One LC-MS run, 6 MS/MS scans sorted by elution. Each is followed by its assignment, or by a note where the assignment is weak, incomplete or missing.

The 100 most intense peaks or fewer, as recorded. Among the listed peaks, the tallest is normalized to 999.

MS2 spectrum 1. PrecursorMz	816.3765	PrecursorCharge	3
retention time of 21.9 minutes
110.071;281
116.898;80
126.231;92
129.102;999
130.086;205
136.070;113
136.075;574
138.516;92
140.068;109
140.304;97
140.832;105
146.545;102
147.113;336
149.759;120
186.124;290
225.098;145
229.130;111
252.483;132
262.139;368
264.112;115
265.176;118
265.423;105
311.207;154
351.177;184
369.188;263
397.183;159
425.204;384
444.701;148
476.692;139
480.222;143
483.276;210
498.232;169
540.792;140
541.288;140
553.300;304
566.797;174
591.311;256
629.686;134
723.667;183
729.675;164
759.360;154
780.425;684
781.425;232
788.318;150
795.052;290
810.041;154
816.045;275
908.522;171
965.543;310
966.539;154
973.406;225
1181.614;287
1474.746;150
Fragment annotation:
| m/z | ion |
|---|---|
| 147.113 | y1 |
| 262.139 | y2 |
| 425.204 | y3 |
| 553.300 | y4 |
| 780.425 | y7 |
| 908.522 | y8 |
| 965.543 | y9 |
| 483.276 | y9++ |
| 540.792 | y10++ |
| 1181.614 | y11 |
| 591.311 | y11++ |
| 397.183 | b4 |
| 129.102 | y1-H2O |
| 130.086 | y1-NH3 |
| 369.188 | a4 |
| 186.124 | int(GK) |
| 225.098 | int(AH[Oxidation]) |
| 110.071 | imm H |
| 136.075 | imm Y |
| 781.425 | y7 isotope |
| 966.539 | y9 isotope |
Candidate: ATAH[Oxidation]AEMQDYETDGKGGIKYDK picked at isotope +3
Certainty: tentative, 50%
Other possibilities: ATAHAEM[Oxidation]QDYETDGKGGIKYDK picked at isotope +3, tentative, 40%

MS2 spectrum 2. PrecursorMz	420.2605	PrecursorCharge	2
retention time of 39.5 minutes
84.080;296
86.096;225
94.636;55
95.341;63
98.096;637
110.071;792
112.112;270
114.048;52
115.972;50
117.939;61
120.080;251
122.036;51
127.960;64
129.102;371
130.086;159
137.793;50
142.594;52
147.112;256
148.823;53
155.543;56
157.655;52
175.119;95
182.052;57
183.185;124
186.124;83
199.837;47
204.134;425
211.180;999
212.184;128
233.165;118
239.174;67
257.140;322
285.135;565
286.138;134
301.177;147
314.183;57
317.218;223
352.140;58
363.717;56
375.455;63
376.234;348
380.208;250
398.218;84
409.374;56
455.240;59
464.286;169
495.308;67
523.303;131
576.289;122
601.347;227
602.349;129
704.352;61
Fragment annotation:
| m/z | ion |
|---|---|
| 147.112 | y1 |
| 204.134 | y2 |
| 317.218 | y3 |
| 464.286 | y4 |
| 601.347 | y5 |
| 301.177 | y5++ |
| 239.174 | b2 |
| 376.234 | b3 |
| 523.303 | b4 |
| 129.102 | y1-H2O |
| 130.086 | y1-NH3 |
| 186.124 | y2-H2O |
| 112.112 | a1 |
| 211.180 | a2 |
| 495.308 | a4 |
| 257.140 | int(HF-CO) |
| 285.135 | int(HF) |
| 398.218 | int(HFI) |
| 455.240 | int(HFIG) |
| 84.080 | imm K-NH3 |
| 86.096 | imm L/I |
| 110.071 | imm H |
| 120.080 | imm F |
| 212.184 | a2 isotope |
| 286.138 | int(HF) isotope |
| 602.349 | y5 isotope |
Candidate: [Delta:H(2)C(2)]-LVHFIGK
Certainty: fair, 80%

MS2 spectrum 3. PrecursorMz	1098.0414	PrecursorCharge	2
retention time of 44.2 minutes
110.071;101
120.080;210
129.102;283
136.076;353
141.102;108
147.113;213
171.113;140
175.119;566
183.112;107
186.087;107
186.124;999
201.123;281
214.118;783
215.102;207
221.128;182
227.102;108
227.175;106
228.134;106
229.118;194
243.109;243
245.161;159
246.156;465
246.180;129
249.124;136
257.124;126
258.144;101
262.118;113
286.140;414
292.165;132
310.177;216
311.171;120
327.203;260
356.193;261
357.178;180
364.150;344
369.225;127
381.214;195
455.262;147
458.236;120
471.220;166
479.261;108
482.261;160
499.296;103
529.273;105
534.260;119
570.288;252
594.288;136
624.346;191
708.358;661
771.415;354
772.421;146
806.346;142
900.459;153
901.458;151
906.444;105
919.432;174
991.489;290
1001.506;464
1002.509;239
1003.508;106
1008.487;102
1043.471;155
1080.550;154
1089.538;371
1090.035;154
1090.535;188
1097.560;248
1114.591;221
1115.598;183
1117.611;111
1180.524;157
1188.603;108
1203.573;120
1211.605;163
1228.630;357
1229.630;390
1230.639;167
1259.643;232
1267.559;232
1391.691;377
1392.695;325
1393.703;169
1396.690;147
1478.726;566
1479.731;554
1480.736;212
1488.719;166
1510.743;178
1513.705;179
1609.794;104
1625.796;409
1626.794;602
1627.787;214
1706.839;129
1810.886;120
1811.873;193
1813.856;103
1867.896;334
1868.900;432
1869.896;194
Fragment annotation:
| m/z | ion |
|---|---|
| 175.119 | y1 |
| 624.346 | y5 |
| 771.415 | y6 |
| 900.459 | y7 |
| 1001.506 | y8 |
| 1114.591 | y9 |
| 1228.630 | y10 |
| 1391.691 | y11 |
| 1478.726 | y12 |
| 1625.796 | y13 |
| 1811.873 | y15 |
| 991.489 | y17++ |
| 214.118 | b2 |
| 327.203 | b3 |
| 570.288 | b6 |
| 1211.605 | y10-NH3 |
| 310.177 | b3-NH3 |
| 186.124 | a2 |
| 1089.538 | precursor-NH3++ |
| 171.113 | int(LG) |
| 228.134 | int(NL) |
| 292.165 | int(YK) |
| 357.178 | int(LGGQ[Deamidated]) |
| 364.150 | int(Q[Deamidated]FS) |
| 120.080 | imm F |
| 136.076 | imm Y |
| 772.421 | y6 isotope |
| 901.458 | y7 isotope |
| 1002.509 | y8 isotope |
| 1003.508 | y8 2nd isotope |
| 1090.035 | precursor-NH3++ isotope |
| 1090.535 | precursor-NH3++ 2nd isotope |
| 1115.598 | y9 isotope |
| 1229.630 | y10 isotope |
| 1230.639 | y10 2nd isotope |
| 1392.695 | y11 isotope |
| 1393.703 | y11 2nd isotope |
| 1479.731 | y12 isotope |
| 1480.736 | y12 2nd isotope |
| 1626.794 | y13 isotope |
| 1627.787 | y13 2nd isotope |
Candidate: NVLGGQ[Deamidated]FSYNLTEFSAYKR
Certainty: good, 95%

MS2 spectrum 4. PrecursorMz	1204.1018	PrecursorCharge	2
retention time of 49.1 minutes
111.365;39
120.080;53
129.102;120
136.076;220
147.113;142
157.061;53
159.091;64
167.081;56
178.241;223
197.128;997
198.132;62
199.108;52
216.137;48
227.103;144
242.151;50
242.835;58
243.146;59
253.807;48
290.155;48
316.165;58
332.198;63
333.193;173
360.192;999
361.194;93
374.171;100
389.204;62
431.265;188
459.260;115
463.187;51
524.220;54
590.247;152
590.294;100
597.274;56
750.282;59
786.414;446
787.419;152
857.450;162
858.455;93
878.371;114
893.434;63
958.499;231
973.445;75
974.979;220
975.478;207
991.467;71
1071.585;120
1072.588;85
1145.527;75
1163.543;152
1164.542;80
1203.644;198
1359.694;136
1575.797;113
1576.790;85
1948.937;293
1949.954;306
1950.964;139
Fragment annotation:
| m/z | ion |
|---|---|
| 147.113 | y1 |
| 333.193 | y2 |
| 590.294 | y5 |
| 786.414 | y7 |
| 857.450 | y8 |
| 958.499 | y9 |
| 1071.585 | y10 |
| 1575.797 | y14 |
| 1948.937 | y17 |
| 974.979 | y17++ |
| 197.128 | b2 |
| 360.192 | b3 |
| 459.260 | b4 |
| 129.102 | y1-H2O |
| 316.165 | y2-NH3 |
| 332.198 | a3 |
| 431.265 | a4 |
| 199.108 | int(PE-CO) |
| 227.103 | int(PE) |
| 374.171 | int(PEF) |
| 590.247 | int(PEFTD) |
| 750.282 | int(PEFTDC[Carbamidomethyl]) |
| 120.080 | imm F |
| 136.076 | imm Y |
| 159.091 | imm W |
| 198.132 | b2 isotope |
| 361.194 | b3 isotope |
| 787.419 | y7 isotope |
| 858.455 | y8 isotope |
| 975.478 | y17++ isotope |
| 1072.588 | y10 isotope |
| 1576.790 | y14 isotope |
| 1949.954 | y17 isotope |
| 1950.964 | y17 2nd isotope |
Candidate: [Delta:H(2)C(2)]-LGYVPEFTDC[Carbamidomethyl]KITAPVGAEWK
Certainty: good, 90%

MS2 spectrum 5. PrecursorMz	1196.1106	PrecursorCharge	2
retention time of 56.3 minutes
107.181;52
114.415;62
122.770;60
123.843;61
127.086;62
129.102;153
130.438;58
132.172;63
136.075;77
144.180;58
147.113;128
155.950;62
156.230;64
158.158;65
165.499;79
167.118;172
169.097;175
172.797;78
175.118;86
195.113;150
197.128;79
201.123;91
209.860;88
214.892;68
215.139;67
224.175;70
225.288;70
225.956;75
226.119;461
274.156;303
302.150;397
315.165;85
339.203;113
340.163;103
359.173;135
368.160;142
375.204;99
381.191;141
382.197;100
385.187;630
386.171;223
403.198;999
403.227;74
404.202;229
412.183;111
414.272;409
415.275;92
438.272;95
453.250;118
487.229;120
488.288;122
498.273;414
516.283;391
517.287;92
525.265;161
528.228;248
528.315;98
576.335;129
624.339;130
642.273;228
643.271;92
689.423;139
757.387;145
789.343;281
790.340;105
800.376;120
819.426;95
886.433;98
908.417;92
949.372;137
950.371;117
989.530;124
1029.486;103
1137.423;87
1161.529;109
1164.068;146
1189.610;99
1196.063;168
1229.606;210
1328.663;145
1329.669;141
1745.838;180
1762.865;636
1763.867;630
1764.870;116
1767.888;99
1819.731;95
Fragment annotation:
| m/z | ion |
|---|---|
| 147.113 | y1 |
| 576.335 | y5 |
| 689.423 | y6 |
| 989.530 | y9 |
| 1189.610 | y11 |
| 1762.865 | y16 |
| 302.150 | b2 |
| 403.198 | b3 |
| 516.283 | b4 |
| 129.102 | y1-H2O |
| 1745.838 | y16-NH3 |
| 385.187 | b3-H2O |
| 386.171 | b3-NH3 |
| 498.273 | b4-H2O |
| 127.086 | a1 |
| 274.156 | a2 |
| 375.204 | a3 |
| 488.288 | a4 |
| 197.128 | int(TL-H2O) |
| 215.139 | int(TL) |
| 226.119 | int(PQ) |
| 339.203 | int(LPQ) |
| 340.163 | int(PQN) |
| 487.229 | int(PQNF) |
| 404.202 | b3 isotope |
| 517.287 | b4 isotope |
| 1763.867 | y16 isotope |
| 1764.870 | y16 2nd isotope |
Candidate: [Delta:H(2)C(2)]-QFTLLPQNFSAENGELTNTLK
Certainty: tentative, 40%

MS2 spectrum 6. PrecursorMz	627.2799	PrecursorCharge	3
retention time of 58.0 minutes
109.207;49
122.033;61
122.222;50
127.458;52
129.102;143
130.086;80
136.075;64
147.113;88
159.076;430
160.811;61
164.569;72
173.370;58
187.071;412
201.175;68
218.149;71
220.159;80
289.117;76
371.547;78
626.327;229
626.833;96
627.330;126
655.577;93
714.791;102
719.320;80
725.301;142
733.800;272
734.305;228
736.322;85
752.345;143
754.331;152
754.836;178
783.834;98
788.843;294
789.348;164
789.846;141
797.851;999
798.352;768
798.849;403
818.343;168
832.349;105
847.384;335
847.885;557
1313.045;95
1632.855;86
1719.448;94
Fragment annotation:
| m/z | ion |
|---|---|
| 147.113 | y1 |
| 218.149 | y2 |
| 754.331 | y13++ |
| 797.851 | y14++ |
| 847.384 | y15++ |
| 187.071 | b2 |
| 129.102 | y1-H2O |
| 130.086 | y1-NH3 |
| 788.843 | y14-H2O++ |
| 159.076 | a2 |
| 136.075 | imm Y |
| 754.836 | y13++ isotope |
| 789.348 | y14-H2O++ isotope |
| 789.846 | y14-H2O++ 2nd isotope |
| 798.352 | y14++ isotope |
| 798.849 | y14++ 2nd isotope |
| 847.885 | y15++ isotope |
Candidate: DAVSAC[Carbamidomethyl]SLLAEIC[Carbamidomethyl]AYAK + a calcium ion in place of two protons (+37.947 Da) (site open)
Certainty: tentative, 40%

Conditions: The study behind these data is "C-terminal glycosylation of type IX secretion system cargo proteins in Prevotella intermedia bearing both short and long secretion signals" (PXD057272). Sampled organism(s): Prevotella intermedia ATCC 25611 = DSM 20706. The sample: strain: ATCC 25611; medium: brain-heart infusion and tryptic soy broth with hemin, vitamin K and cysteine; time: 24 h growth. The digestion used trypsin. MS instrument: Orbitrap Fusion Lumos.